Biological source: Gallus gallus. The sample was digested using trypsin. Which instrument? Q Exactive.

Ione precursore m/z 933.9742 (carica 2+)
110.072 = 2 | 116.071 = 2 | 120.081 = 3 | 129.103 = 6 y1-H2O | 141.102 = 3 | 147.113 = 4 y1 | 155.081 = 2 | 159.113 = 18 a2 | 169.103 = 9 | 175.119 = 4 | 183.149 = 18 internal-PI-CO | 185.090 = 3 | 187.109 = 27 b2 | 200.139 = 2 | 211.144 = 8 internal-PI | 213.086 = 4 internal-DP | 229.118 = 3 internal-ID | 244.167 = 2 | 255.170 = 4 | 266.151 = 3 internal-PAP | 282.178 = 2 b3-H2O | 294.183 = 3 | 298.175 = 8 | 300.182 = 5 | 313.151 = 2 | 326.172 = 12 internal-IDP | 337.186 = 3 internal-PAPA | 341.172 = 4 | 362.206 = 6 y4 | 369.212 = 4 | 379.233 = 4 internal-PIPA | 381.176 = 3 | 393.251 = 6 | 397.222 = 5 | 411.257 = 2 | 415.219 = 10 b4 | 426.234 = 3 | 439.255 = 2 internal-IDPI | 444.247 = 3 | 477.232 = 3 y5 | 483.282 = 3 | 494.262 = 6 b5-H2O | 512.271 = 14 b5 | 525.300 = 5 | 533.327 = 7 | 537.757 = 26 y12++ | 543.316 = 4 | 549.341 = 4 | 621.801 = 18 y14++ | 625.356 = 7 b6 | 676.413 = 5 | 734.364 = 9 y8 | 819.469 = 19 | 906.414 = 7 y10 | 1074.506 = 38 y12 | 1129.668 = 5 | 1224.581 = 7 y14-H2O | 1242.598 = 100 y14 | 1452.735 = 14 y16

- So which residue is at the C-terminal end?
  Lysine, i.e. K.

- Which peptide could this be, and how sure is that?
  * SVIDPIPAPAGDASVDGGTK [confident]

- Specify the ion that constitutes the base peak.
  m/z 1242.598: y14, the last 14 residues (PAPAGDASVDGGTK), charge 1+.

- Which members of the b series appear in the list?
  b2, b4, b5 and b6.